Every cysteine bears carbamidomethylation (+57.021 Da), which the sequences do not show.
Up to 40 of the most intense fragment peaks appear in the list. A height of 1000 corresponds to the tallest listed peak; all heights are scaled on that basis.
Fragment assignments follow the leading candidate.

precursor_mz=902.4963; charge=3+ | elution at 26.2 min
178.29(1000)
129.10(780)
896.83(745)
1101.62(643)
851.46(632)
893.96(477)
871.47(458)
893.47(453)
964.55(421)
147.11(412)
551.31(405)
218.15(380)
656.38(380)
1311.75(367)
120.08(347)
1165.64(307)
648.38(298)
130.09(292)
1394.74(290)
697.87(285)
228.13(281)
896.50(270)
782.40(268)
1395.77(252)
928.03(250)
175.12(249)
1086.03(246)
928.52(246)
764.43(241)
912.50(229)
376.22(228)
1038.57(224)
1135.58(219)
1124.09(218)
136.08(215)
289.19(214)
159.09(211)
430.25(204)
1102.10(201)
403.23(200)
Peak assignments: 147.11 = y1 +K, 218.15 = y2 +A, 289.19 = y3 +A, 376.22 = y4 +S, 764.43 = y7 +FLQ, 851.46 = y8 +S, 964.55 = y9 +L, 1101.62 = y10 +H, 551.31 = y10^2+, 1311.75 = y12 +PL, 656.38 = y12^2+, 648.38 = b6, 1038.57 = b9 +KFD, 1394.74 = b12 +LNE, 697.87 = b12^2+, 871.47 = b15^2+ +PLH, 928.03 = b16^2+ +L, 1165.64 = b20^2+, 129.10 = y1-H2O, 130.09 = y1-NH3, 896.50 = prec-H2O^3+, 896.83 = prec-NH3^3+, 228.13 = internal LN, 120.08 = imm F
ID: RPPSPIKFDLNEPLHLSFLQSAAK
Conf.: 90%
Modified residues: none | Theoretical neutral mass: 2704.4701 Da | Precursor mass error: -1.1 ppm | Matched intensity: 65% | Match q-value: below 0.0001 | Measured neutral mass: 2704.467 Da | Stretches of unproven order: R1-I6, K7-D9, L10-E12, P13-L14, F18-Q20

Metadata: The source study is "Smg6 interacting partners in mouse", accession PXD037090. Sampled organism(s): Mus musculus. Experimental condition: material: chromatoid body from testis; genotype: Smg6 germ-cell conditional knockout (Ngn3-Cre); extract: DDX4 immunoprecipitation (chromatoid body isolation). Protease used: trypsin. Acquisition details: instrument LTQ Orbitrap Elite, fragmentation HCD.